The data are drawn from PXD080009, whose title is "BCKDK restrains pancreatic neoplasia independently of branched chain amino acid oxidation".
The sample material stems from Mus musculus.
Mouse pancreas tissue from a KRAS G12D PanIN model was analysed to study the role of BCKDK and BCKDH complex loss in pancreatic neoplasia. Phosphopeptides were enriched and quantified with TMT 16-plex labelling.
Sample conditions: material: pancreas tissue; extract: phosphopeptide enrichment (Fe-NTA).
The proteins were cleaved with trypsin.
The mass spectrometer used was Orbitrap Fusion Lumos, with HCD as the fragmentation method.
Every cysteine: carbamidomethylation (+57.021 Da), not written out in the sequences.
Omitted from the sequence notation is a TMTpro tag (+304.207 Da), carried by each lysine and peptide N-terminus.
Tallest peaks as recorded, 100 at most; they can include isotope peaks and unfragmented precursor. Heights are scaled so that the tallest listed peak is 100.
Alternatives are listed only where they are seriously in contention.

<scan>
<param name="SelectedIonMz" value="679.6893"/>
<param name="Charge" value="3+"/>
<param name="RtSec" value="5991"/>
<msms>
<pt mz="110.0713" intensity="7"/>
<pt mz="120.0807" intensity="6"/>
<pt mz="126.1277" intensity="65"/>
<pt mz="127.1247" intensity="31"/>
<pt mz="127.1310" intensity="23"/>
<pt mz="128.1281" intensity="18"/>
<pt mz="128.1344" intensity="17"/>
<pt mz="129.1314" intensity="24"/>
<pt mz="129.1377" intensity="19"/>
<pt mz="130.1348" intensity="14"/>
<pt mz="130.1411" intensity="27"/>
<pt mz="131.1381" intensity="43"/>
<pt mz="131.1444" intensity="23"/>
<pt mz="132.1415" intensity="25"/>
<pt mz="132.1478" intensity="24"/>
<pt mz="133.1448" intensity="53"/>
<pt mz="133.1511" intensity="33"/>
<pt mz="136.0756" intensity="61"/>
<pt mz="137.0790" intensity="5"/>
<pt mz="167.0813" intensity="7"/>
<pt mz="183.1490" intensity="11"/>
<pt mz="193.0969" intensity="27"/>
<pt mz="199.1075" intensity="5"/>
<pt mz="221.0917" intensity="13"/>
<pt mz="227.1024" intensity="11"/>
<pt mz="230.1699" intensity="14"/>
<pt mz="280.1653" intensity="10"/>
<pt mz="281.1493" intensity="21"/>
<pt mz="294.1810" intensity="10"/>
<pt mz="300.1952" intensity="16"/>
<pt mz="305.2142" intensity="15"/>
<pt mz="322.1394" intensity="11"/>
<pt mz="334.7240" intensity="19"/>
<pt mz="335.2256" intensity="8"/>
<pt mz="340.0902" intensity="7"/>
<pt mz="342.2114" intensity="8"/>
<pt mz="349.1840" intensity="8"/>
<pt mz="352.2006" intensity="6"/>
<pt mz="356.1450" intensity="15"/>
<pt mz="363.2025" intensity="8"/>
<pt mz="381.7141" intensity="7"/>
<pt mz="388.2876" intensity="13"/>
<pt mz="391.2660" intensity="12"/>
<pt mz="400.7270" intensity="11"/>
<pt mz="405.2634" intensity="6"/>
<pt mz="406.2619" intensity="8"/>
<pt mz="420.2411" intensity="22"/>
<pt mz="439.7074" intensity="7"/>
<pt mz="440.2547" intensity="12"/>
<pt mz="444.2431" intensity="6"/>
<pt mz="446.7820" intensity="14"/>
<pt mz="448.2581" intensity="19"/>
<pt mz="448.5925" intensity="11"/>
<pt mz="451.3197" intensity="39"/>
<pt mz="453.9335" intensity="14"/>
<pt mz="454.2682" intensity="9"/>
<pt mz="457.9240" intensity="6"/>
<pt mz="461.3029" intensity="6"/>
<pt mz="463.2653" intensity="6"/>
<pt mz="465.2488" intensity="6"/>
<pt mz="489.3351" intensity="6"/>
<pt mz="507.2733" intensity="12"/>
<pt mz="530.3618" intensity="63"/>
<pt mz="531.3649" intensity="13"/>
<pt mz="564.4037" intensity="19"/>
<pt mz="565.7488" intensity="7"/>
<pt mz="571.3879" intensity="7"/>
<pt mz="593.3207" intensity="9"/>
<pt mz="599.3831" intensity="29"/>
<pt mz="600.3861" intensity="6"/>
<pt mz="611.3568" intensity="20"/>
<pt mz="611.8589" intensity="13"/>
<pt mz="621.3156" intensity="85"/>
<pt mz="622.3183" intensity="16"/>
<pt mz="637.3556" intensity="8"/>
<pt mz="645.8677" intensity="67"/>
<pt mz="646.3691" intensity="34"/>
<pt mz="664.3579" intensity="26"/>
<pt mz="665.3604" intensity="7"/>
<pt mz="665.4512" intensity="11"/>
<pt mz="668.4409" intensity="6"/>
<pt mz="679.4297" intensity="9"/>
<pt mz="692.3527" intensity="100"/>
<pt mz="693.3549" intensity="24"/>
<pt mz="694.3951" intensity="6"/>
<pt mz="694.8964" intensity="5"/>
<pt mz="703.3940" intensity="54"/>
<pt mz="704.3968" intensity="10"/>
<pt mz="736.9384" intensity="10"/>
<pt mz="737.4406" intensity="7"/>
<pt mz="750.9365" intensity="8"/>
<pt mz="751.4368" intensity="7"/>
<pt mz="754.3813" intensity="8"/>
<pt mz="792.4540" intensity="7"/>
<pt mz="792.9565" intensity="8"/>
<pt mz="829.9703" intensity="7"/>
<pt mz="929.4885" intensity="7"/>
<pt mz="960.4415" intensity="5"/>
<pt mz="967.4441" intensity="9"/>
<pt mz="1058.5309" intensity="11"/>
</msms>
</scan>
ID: DSNAPKS[+79.9663]PLTGYV, firm
Error: -0.8 ppm
Intensity explained: 57%
Backbone bonds with an ion: 6 of 12
Protein match: High mobility group protein 20A (Hmg20a, Q9DC33)
Species: Mus musculus
Precursor neutral mass: 2036.046 Da
Peptide ends: one end was not made by the enzyme
Residues whose order the peaks leave open: P5-K6, S7-G11, Y12-V13
Fragment assignments: {"281.1493": "y2 +YV", "420.2411": "b1 +D", "507.2733": "b2 +S", "621.3156": "b3 +N", "692.3527": "b4 +A", "611.3568": "b6++ +PK", "664.3579": "y9-H2O++", "645.8677": "b7-H3PO4++", "694.3951": "b8-H3PO4++", "750.9365": "b9-H3PO4++", "829.9703": "b11-H3PO4++", "593.3207": "a3", "322.1394": "internal TGY", "136.0756": "imm. Y", "305.2142": "tag ion", "126.1277": "tag reporter", "127.1247": "tag reporter", "127.1310": "tag reporter", "128.1281": "tag reporter", "128.1344": "tag reporter", "129.1314": "tag reporter", "129.1377": "tag reporter", "130.1348": "tag reporter", "130.1411": "tag reporter", "131.1381": "tag reporter", "131.1444": "tag reporter", "132.1415": "tag reporter", "132.1478": "tag reporter", "133.1448": "tag reporter", "133.1511": "tag reporter", "137.0790": "imm. Y M+1", "611.8589": "b6++ M+1", "622.3183": "b3 M+1", "646.3691": "b7-H3PO4++ M+1", "693.3549": "b4 M+1", "694.8964": "b8-H3PO4++ M+1", "751.4368": "b9-H3PO4++ M+1"}